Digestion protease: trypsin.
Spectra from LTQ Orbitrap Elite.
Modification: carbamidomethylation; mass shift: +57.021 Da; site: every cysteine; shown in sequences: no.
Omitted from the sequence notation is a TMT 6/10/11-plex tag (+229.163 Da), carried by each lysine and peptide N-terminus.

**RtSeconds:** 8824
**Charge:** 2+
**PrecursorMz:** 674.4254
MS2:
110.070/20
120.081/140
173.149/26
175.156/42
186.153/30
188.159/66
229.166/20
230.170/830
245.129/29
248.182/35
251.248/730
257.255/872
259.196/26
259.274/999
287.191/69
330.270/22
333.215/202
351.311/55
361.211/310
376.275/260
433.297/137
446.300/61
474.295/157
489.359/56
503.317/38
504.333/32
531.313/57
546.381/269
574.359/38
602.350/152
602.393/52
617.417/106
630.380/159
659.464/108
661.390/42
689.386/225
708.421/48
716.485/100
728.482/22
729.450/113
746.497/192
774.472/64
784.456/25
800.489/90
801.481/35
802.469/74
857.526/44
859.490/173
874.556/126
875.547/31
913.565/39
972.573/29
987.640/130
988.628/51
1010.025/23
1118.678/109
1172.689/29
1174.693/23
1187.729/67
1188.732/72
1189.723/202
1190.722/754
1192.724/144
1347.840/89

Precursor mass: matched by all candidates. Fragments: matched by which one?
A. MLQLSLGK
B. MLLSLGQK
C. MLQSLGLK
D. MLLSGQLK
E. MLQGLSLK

Answer: C
The counts of b and y ions that match are 11 for A, 7 for B, 14 for C, 9 for D and 10 for E.

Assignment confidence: near certain
Fragment ions:
| m/z | ion |
|---|---|
| 230.170 | cleaved tag |
| 361.211 | b1 |
| 546.381 | y3 |
| 376.275 | y1 |
| 689.386 | b4 |
| 333.215 | a1 |
| 746.497 | y5 |
| 859.490 | b6 |
| 474.295 | b2 |
| 602.350 | b3 |
| 987.640 | y7 |
| 874.556 | y6 |
| 659.464 | y4 |
| 1347.840 | precursor |
| 802.469 | b5 |
| 774.472 | a5 |
| 446.300 | a2 |
| 489.359 | y2 |
| 857.526 | y6-NH3 |
| 661.390 | a4 |
| 574.359 | a3 |
| 972.573 | b7 |
| 784.456 | b5-H2O |
| 728.482 | y5-H2O |